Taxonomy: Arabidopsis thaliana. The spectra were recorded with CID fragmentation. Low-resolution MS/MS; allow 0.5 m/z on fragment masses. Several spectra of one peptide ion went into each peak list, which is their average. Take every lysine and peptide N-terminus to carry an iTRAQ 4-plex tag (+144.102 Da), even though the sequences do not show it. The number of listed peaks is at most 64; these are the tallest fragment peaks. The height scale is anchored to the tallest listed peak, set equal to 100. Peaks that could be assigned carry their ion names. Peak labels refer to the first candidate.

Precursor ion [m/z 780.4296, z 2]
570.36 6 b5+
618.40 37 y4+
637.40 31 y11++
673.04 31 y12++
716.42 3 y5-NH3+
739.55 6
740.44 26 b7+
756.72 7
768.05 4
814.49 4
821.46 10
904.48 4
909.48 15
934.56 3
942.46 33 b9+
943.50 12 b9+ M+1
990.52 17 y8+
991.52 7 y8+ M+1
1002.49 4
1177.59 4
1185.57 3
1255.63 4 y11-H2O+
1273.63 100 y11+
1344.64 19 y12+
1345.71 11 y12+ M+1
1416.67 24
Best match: AAPEGGISDVVEK, probability 0.90
Mods: only the fixed ones
Elemental formula: C62[13C]6H114N16[15N]2O23
Monoisotopic mass: 1558.8446 Da
Intensity explained: 79%
Bonds covered: 5 of 12
Protein: Calvin cycle protein CP12-2, chloroplastic (CP12-2, Q9LZP9)
Position in protein: 54-66